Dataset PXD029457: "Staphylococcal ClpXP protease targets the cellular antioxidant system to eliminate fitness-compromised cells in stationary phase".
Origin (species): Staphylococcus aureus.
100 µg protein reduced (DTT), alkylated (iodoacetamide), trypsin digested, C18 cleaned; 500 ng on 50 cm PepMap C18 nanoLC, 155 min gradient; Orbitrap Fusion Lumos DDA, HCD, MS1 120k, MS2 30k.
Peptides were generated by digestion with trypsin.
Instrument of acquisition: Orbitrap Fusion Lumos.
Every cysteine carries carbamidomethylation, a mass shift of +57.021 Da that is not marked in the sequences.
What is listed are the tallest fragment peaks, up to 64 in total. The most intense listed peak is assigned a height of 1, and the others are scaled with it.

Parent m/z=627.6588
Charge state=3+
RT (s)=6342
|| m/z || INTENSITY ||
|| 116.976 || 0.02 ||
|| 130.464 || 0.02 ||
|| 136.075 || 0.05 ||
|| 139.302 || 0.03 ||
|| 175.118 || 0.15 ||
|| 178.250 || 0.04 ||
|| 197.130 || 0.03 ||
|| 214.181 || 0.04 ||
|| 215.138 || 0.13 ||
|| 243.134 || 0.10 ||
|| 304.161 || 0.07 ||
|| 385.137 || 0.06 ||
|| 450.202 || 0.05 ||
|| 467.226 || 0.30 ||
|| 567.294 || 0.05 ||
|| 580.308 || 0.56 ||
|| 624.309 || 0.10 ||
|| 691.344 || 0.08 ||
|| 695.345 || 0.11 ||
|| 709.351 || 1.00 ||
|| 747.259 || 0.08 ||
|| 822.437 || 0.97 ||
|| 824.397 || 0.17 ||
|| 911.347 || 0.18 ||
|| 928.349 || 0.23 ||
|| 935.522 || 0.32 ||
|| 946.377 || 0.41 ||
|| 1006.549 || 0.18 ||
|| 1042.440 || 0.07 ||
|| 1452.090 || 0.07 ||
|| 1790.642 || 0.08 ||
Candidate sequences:
1) EIISVDISSLEAGTQYR, probability 0.90
Error: +1.0 ppm
Share of listed intensity explained: 15%
Cleavages seen: 6 of 16
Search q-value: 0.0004
Source protein: ATP-dependent Clp protease ATP-binding subunit ClpL (clpL, Q99R88)
Precursor neutral mass: 1879.955 Da
Order taken from the database: E1-I2, I3-L10, T14-Y16
Assignments:
immonium Y	136.075
y1	175.118
a2	215.138
b2	243.134
y4	567.294
y5	624.309
y6	695.345
y7	824.397
Likely co-fragmented peptide: DGTENTEQALLEIYER, 3+, precursor 627.63. Ions: y2 304.161, y3 467.226, y4 580.308, y5 709.351, y6 822.437, y7 935.522, b9 946.377, y8 1006.549